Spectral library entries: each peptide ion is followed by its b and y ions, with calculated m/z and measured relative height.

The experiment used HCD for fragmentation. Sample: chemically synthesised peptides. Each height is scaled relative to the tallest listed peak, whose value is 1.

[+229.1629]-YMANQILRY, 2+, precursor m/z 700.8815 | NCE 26
(338.182,0.107) "y_2"
(393.234,0.393) "b_1"
(451.266,0.071) "y_3"
(524.274,0.286) "b_2"
(564.350,0.071) "y_4"
(595.311,0.179) "b_3"
(610.345,1.000) "b_8²⁺"
(709.354,0.179) "b_4"
(806.452,0.143) "y_6"
(837.413,0.536) "b_5"
(877.489,0.286) "y_7"
(950.497,0.464) "b_6"
(1008.530,0.679) "y_8"
(1063.581,0.250) "b_7"

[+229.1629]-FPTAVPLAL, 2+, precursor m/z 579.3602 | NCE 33
(132.102,0.040) "y_1"
(203.139,0.120) "y_2"
(316.223,0.020) "y_3"
(377.239,0.120) "b_1"
(413.276,0.230) "y_4"
(575.339,0.030) "b_3"
(646.376,0.500) "b_4"
(745.445,1.000) "b_5"
(842.497,0.010) "b_6"
(955.581,0.090) "b_7"
(1026.619,0.010) "b_8"

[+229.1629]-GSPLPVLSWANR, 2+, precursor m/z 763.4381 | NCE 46
(175.119,0.450) "y_1"
(287.192,0.420) "b_1"
(289.162,0.080) "y_2"
(360.199,0.090) "y_3"
(374.224,0.600) "b_2"
(471.276,0.070) "b_3"
(546.278,0.100) "y_4"
(584.361,1.000) "b_4"
(633.310,0.110) "y_5"
(681.413,0.060) "b_5"
(746.394,0.080) "y_6"
(780.482,0.290) "b_6"
(845.463,0.040) "y_7"
(893.566,0.070) "b_7"
(942.516,0.200) "y_8"
(980.598,0.060) "b_8"
(1055.600,0.020) "y_9"
(1152.652,0.090) "y_10"
(1239.684,0.020) "y_11"

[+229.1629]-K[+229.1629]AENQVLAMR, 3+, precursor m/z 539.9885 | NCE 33
(175.119,0.960) "y_1"
(294.218,0.130) "b_1²⁺"
(306.159,0.050) "y_2"
(329.736,0.140) "b_2²⁺"
(377.197,0.120) "y_3"
(394.258,0.390) "b_3²⁺"
(451.279,0.240) "b_4²⁺"
(490.281,0.220) "y_4"
(515.308,0.980) "b_5²⁺"
(564.843,1.000) "b_6²⁺"
(587.428,0.050) "b_1"
(589.349,0.200) "y_5"
(621.385,0.810) "b_7²⁺"
(656.903,0.810) "b_8²⁺"
(717.408,0.110) "y_6"
(722.423,0.220) "b_9²⁺"
(831.451,0.180) "y_7"
(960.493,0.070) "y_8"
(1031.530,0.110) "y_9"

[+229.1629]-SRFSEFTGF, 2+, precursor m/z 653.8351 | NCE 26
(166.086,0.280) "y_1"
(223.108,0.430) "y_2"
(324.155,0.160) "y_3"
(418.727,0.260) "b_5²⁺"
(492.261,0.290) "b_6²⁺"
(542.785,1.000) "b_7²⁺"
(571.296,0.660) "b_8²⁺"
(836.446,0.310) "b_5"
(983.515,0.380) "b_6"
(1084.562,0.230) "b_7"
(1141.584,0.140) "b_8"